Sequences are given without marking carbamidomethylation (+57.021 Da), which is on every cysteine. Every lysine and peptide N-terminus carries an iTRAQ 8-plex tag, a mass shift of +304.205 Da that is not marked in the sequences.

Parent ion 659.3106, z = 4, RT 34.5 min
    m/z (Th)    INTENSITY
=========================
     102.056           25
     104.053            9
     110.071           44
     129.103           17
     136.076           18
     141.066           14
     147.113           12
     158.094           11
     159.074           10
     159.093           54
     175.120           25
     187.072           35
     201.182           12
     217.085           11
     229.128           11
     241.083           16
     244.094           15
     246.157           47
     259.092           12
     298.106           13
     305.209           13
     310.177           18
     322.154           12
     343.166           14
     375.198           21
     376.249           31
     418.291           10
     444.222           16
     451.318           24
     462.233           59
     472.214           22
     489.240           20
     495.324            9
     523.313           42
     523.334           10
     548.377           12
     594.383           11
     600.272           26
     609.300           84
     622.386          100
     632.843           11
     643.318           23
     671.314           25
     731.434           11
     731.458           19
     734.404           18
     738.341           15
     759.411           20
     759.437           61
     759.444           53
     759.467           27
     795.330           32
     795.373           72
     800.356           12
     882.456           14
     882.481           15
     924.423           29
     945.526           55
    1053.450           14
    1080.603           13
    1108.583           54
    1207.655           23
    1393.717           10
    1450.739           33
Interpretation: AFVHWYVGEGMEEGEFSEAR (very strong, 99%)
Mods: only the fixed ones; Precursor mass error: -1.2 ppm; Matched intensity: 64%; Bond coverage: 18 of 19; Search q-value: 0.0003; Observed mass: 2633.213 Da; Order taken from the database: none
Peak annotations:
175.120 → y1
246.157 → y2
375.198 → y3
462.233 → y4
609.300 → y5
738.341 → y6
795.373 → y7
1053.450 → y9
376.249 → b1
523.313 → b2
622.386 → b3
759.444 → b4
945.526 → b5
1108.583 → b6
1207.655 → b7
632.843 → b8 2+
1393.717 → b9
1450.739 → b10
158.094 → y1-NH3
229.128 → y2-NH3
444.222 → y4-H2O
495.324 → a2
594.383 → a3
187.072 → internal-GE
241.083 → internal-EE-H2O
244.094 → internal-GEG
259.092 → internal-EE
102.056 → imm. E
104.053 → imm. M
110.071 → imm. H
136.076 → imm. Y
159.093 → imm. W

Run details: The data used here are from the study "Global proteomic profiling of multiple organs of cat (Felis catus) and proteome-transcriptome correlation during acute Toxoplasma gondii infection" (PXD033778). The sample analysed here came from Felis catus. Sample details: time: 7 days post-infection. Protease used: trypsin. Mass spectrometer used: TripleTOF 5600.